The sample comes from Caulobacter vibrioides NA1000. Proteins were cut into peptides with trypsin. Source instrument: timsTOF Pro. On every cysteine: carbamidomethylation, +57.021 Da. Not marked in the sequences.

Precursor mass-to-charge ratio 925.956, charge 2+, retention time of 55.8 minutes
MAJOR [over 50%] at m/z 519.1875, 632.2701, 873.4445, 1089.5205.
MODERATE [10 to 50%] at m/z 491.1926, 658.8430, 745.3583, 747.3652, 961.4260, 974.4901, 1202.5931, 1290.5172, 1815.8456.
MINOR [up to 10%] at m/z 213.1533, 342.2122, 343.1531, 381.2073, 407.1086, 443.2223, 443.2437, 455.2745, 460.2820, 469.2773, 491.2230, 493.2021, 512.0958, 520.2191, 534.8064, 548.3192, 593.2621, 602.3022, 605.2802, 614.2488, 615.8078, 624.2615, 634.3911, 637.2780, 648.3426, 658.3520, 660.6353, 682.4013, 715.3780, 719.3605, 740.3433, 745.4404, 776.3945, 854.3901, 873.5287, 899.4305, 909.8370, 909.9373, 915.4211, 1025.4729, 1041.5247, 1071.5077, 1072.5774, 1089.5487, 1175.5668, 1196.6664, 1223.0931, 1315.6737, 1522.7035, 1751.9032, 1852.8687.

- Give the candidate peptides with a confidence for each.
  CDFILIDTPGGDSAITR (prob. 0.99)

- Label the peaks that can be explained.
  460.2820 y4; 719.3605 y7 +GDS; 776.3945 y8 +G; 873.4445 y9 +P; 974.4901 y10 +T; 1089.5205 y11 +D; 1202.5931 y12 +I; 1315.6737 y13 +L; 658.3520 y13(2+); 1071.5077 y11-18

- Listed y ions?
  y4, y7, y8, y9, y10, y11, y12 and y13.

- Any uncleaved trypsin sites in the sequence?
  No, none.